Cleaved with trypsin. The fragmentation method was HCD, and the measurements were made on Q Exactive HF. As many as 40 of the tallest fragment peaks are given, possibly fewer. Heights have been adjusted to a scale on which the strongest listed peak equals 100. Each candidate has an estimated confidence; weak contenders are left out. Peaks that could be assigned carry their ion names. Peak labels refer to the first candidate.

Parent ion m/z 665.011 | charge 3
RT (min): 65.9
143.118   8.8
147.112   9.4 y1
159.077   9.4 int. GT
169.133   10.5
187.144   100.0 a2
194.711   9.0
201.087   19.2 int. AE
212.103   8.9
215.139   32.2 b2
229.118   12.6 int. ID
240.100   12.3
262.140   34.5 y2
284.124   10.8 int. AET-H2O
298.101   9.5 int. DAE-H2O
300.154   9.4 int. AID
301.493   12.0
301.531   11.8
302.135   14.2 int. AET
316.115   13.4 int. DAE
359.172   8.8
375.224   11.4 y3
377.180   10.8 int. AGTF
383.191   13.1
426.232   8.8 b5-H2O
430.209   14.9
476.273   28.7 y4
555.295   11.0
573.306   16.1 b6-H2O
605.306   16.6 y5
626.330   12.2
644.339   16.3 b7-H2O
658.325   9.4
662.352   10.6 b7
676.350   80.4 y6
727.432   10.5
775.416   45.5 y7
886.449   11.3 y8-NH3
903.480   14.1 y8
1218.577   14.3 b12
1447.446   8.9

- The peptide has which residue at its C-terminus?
  K, lysine.

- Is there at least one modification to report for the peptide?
  No modification to report.

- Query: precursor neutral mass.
  1992.011 Da; that is (m/z − 1.00728) times 3.

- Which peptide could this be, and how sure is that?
  TLAGTFAIDAEQVAETIDK (almost certain)

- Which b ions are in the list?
  b2, b7 and b12.

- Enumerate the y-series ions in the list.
  y1, y2, y3, y4, y5, y6, y7 and y8.

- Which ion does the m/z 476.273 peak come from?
  m/z 476.273, ion y4, the last 4 residues (TIDK), charge 1+.